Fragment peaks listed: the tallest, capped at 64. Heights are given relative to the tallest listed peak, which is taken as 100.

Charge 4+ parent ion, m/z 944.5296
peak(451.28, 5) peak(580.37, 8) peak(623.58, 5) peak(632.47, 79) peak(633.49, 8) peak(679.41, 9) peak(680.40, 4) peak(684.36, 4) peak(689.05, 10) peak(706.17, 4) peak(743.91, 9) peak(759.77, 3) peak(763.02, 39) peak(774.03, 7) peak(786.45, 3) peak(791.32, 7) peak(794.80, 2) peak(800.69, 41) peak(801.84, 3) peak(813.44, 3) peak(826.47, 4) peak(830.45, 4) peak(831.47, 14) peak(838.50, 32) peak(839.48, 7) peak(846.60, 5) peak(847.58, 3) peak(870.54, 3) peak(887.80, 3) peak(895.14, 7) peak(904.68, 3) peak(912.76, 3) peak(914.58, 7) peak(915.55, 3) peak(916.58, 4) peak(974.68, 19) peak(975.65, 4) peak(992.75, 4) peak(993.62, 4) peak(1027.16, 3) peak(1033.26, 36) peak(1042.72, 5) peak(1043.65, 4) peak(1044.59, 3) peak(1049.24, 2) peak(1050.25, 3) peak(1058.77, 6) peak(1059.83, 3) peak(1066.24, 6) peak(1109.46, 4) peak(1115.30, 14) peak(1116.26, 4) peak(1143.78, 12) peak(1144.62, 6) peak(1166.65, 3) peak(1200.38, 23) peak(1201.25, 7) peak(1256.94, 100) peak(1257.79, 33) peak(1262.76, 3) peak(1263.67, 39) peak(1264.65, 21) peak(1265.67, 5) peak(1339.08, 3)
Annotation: 451.28 y1, 580.37 y2, 679.41 y3, 826.47 y4, 1166.65 y7, 1263.67 y8, 632.47 y8++, 689.05 y9++, 914.58 y14++, 992.75 y15++, 831.47 y19+++, 974.68 b14++, 1058.77 b16++, 1115.30 b17++, 1143.78 b18++, 1200.38 b19++, 1256.94 b20++, 680.40 y3 isotope, 1264.65 y8 isotope
Top hit: [TMTpro]-LIQQPQNASM[Oxidation]FVNRPALGILPPENFVEK[TMTpro]
Estimated confidence: confident, 99%
Mods: a TMTpro tag on the N-terminus, oxidation on M10 and a TMTpro tag on K28
Elemental formula: C159[13C]14H278N40[15N]4O47S
Explained intensity: 52%
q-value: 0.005
Species: Homo sapiens

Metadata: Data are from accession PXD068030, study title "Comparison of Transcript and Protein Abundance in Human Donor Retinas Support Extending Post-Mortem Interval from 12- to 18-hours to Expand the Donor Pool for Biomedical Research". Material from Homo sapiens was analysed. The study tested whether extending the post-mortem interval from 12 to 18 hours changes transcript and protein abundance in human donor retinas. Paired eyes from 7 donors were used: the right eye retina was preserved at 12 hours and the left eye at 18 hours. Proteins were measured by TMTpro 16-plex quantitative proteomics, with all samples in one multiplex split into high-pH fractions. Experimental condition: material: retina (macular punch inferior to fovea); mixed in multiplex: post-mortem interval 12 h and 18 h, 7 donors; fraction: high pH fraction 32% acetonitrile. enzyme=trypsin. The instrument in this experiment was Orbitrap Eclipse; ions were fragmented by CID. Fragments were measured at unit resolution, so match them within 0.5 m/z.